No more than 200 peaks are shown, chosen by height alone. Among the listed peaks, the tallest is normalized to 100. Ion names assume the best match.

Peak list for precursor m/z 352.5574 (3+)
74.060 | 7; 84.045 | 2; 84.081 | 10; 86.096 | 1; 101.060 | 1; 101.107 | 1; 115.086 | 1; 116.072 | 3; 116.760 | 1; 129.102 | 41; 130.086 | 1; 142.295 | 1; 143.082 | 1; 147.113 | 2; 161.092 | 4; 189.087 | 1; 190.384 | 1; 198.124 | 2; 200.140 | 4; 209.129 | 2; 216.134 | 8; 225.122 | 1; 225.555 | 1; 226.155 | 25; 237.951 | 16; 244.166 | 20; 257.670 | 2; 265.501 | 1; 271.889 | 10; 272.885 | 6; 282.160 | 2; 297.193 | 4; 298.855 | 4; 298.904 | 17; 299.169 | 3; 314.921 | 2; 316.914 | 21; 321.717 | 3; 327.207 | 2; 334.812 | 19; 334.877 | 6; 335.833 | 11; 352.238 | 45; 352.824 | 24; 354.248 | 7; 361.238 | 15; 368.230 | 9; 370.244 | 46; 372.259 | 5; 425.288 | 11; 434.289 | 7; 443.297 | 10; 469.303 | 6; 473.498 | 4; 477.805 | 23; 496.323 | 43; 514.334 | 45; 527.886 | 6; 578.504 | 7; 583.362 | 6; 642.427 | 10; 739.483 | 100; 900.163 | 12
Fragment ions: y1 +K at 147.113; y1²⁺ at 74.060; y2 +P at 244.166; y3 +K at 372.259; y4 +A at 443.297; y5 +A at 514.334; y5²⁺ at 257.670; y6 +K at 642.427; y6²⁺ at 321.717; y7 +P at 739.483; y7²⁺ at 370.244; y8²⁺ +K at 434.289; y9²⁺ +S at 477.805; b2 +TS at 189.087; y1-H2O at 129.102; y1-NH3 at 130.086; y2-H2O at 226.155; y3-H2O at 354.248; y4-H2O at 425.288; b3-H2O at 299.169; a2 at 161.092; internal AA-CO at 115.086; internal AA at 143.082; internal SK-H2O at 198.124; internal KA at 200.140; internal SK at 216.134; internal PKA at 297.193; internal PKAA at 368.230; internal PKAAK at 496.323; K-NH3 immonium at 84.081; K immonium at 101.107
Top hit: TSKPKAAKPK, secure
Mods: none; Elemental formula: C47H86N14O13; Monoisotopic mass: 1054.6499 Da; Error: +0.5 ppm; Matched intensity: 64%; Bond coverage: 9 of 9; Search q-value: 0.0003; From protein: Histone H1.4 (H1-4, P43274); Residues: 203-212; Residues whose order the peaks leave open: none

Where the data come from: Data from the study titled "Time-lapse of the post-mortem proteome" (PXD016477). Organism: Mus musculus. Recorded for this sample: strain: CBB6F1; material: mandible (dentary); genotype: wild type; treatment: post-mortem at 21 °C; time: 24 h post-mortem. The peptides result from digestion with trypsin. The instrument used was Q Exactive.